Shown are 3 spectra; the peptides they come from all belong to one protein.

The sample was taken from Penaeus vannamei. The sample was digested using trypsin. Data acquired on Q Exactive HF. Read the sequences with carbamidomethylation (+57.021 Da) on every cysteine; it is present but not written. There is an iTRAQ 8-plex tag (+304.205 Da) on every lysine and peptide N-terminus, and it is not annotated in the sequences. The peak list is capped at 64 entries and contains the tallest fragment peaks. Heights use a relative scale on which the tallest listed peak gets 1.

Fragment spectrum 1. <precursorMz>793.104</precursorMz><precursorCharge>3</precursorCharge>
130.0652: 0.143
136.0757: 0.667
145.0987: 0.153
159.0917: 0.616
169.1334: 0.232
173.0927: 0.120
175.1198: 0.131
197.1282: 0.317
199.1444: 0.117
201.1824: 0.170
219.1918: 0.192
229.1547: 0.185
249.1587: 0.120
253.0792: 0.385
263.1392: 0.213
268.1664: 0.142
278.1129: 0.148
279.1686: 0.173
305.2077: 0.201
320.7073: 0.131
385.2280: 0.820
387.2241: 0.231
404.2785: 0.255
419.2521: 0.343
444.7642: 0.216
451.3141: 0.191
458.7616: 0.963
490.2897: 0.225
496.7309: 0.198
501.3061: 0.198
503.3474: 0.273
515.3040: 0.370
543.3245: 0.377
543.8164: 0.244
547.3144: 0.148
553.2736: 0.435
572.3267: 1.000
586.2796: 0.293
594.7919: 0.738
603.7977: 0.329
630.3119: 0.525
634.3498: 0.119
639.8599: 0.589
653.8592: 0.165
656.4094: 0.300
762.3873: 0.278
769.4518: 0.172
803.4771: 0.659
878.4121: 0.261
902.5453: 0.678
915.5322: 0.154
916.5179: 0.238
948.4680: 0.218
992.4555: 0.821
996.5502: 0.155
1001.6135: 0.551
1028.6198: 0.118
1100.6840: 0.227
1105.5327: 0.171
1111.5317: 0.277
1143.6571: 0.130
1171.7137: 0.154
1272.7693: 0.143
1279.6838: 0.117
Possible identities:
#1 NAGSEDNITAVVVFLRPVAT (99%)
Identified fragments: b7 at 992.46; y8 at 902.55; y7 at 803.48; y9 at 1001.61; y5 at 543.32; b1 at 419.25; y6 at 656.41; b6 at 878.41; y4 at 387.22; y10 at 1100.68; b2 at 490.29; y9^2+ at 501.31; b8 at 1105.53; y11 at 1171.71; b3 at 547.31; y12 at 1272.77; PVA internal at 268.17; y2-H2O at 173.09; b4 at 634.35

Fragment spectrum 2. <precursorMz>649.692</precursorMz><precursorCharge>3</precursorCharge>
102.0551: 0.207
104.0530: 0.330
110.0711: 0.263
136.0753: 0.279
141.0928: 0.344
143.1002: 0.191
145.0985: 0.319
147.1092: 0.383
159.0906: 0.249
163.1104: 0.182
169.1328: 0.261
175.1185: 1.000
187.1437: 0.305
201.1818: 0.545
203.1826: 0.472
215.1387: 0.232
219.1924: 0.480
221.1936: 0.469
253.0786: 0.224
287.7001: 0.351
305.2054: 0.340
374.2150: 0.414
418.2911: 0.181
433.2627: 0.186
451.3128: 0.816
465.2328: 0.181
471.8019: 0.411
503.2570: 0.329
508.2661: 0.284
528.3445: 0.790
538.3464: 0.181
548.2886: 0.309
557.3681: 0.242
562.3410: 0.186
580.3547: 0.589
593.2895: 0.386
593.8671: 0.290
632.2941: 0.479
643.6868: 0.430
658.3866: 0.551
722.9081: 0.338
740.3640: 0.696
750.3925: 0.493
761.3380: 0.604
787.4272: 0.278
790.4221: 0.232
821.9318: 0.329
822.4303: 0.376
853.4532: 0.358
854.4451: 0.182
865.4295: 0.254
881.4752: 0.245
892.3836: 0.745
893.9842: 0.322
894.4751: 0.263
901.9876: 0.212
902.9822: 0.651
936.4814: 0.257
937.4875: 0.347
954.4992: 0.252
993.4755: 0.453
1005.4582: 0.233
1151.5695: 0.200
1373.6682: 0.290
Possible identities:
#1 LRPVATLMEEEAQR (99%)
Identified fragments: y1 at 175.12; b7^2+ at 528.34; y7 at 892.38; y6 at 761.34; b9^2+ at 658.39; y5 at 632.29; prec-H2O^3+ at 643.69; y3 at 374.22; b6^2+ at 471.80; b2^2+ at 287.70; b10^2+ at 722.91; immonium M at 104.05; y4 at 503.26; y12 at 1373.67; b8^2+ at 593.87; b11^2+ at 787.43; b2-NH3 at 557.37; y8 at 1005.46; immonium E at 102.06; b1 at 418.29

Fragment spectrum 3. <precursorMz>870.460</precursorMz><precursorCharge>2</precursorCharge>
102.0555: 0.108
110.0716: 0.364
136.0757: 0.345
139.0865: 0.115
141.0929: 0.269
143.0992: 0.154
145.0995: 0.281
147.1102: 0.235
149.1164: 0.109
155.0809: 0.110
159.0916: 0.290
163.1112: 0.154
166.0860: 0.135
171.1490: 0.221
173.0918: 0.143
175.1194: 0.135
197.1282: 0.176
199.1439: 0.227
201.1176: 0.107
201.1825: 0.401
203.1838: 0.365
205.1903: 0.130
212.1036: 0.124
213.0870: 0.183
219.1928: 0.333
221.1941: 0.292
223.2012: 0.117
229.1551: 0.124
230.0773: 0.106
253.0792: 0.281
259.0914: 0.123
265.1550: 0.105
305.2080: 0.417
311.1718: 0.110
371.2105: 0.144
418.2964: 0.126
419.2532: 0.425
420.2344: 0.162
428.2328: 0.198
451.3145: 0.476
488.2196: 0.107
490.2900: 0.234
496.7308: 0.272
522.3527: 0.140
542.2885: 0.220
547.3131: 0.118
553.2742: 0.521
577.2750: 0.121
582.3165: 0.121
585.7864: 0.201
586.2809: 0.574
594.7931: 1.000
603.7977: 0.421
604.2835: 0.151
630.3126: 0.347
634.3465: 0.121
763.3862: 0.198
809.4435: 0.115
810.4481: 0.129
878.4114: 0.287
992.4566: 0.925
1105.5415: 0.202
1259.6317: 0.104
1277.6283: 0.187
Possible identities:
#1 NAGSEDNITAVVVF (99%)
Identified fragments: b7 at 992.46; b1 at 419.25; b6 at 878.41; b2 at 490.29; b8 at 1105.54; b5 at 763.39; b10 at 1277.63; y1 at 166.09; b4 at 634.35; b3 at 547.31; immonium E at 102.06; y2 at 265.16; b10-H2O at 1259.63

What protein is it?
Protein phosphatase 1E (C7M84_001077, A0A423TUP9).

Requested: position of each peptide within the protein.
NAGSEDNITAVVVF (340-353), NAGSEDNITAVVVFLRPVAT (340-359), LRPVATLMEEEAQR (354-367).

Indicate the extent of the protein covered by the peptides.
They cover 5% of the protein, 28 of its 581 residues.